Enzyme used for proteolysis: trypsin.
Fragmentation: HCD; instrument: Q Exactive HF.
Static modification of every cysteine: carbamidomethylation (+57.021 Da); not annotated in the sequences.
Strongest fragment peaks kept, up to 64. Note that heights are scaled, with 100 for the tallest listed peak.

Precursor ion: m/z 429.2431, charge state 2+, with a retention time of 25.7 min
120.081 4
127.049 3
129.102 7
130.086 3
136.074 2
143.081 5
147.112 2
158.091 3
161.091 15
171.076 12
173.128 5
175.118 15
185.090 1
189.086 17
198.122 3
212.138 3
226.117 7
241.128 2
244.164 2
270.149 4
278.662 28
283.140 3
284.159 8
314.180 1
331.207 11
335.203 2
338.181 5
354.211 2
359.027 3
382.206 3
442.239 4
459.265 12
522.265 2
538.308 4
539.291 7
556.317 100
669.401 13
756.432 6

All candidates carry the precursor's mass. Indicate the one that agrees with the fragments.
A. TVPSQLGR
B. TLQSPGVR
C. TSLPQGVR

The answer is TSLPQGVR, option C.

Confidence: near certain, 99%
Peak labels:
ion	m/z
y5	556.317
y5(2+)	278.662
b2	189.086
a2	161.091
y1	175.118
y6	669.401
y4	459.265
b2-H2O	171.076
y3	331.207
b3-H2O	284.159
internal-PQ	226.117
y5-NH3	539.291
y7	756.432
y4-NH3	442.239
y5-NH3(2+)	270.149
y1-NH3	158.091
internal-PQG	283.140
internal-PQGV	382.206
internal-PQ-CO	198.122
y6(2+)	335.203
y3-NH3	314.180